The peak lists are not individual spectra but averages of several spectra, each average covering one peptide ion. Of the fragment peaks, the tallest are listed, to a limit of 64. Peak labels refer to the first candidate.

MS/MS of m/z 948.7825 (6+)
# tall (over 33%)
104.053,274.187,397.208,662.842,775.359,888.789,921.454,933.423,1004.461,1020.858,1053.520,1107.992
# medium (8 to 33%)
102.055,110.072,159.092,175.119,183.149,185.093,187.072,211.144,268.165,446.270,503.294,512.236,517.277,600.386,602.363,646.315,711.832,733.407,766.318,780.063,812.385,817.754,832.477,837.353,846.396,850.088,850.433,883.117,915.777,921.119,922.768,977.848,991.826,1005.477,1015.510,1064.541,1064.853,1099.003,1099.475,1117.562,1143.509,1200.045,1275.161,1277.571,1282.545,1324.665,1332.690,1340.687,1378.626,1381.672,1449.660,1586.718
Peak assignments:
y1 175.119
y2 274.187
y4 517.277
y5 646.315
y6 775.359
y7 846.396
y8 933.423
y9 1004.461
y10 1117.562
y11 1277.571
y12 1378.626
y13 1449.660
y14 1586.718
y19^2 1107.992
y20^2 1143.509
y21^2 1200.045
b3 446.270
b4 503.294
b5 602.363
b6 733.407
b7 832.477
b12^2 711.832
b20^3 812.385
b21^3 850.088
b22^3 883.117
b23^2 1381.672
b23^3 921.454
b27^3 1053.520
y19-H2O^2 1099.003
y19-NH3^2 1099.475
b12-H3PO4 1324.665
b12-H3PO4^2 662.842
b22-H3PO4^2 1275.161
b23-H3PO4^2 1332.690
PL-CO internal 183.149
PS internal 185.093
GE internal 187.072
PL internal 211.144
PLG internal 268.165
PLGE internal 397.208
K[iTRAQ4plex]LVD internal 600.386
PSWEEH internal 766.318
Imm-E 102.055
Imm-M 104.053
Imm-H 110.072
Imm-W 159.092
b21^3 isotope 850.433
y9 isotope 1005.477
Candidate: [iTRAQ4plex]-STIGVMVTAS[Phospho]HNPEEDNGVK[iTRAQ4plex]LVDPLGEMLAPSWEEHATC[Carbamidomethyl]LASAEEQDVR
Match probability: 60%
Could also be: [iTRAQ4plex]-STIGVMVT[Phospho]ASHNPEEDNGVK[iTRAQ4plex]LVDPLGEMLAPSWEEHATC[Carbamidomethyl]LASAEEQDVR 35%

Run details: The sample was prepared from Mus musculus. The experiment used HCD for fragmentation.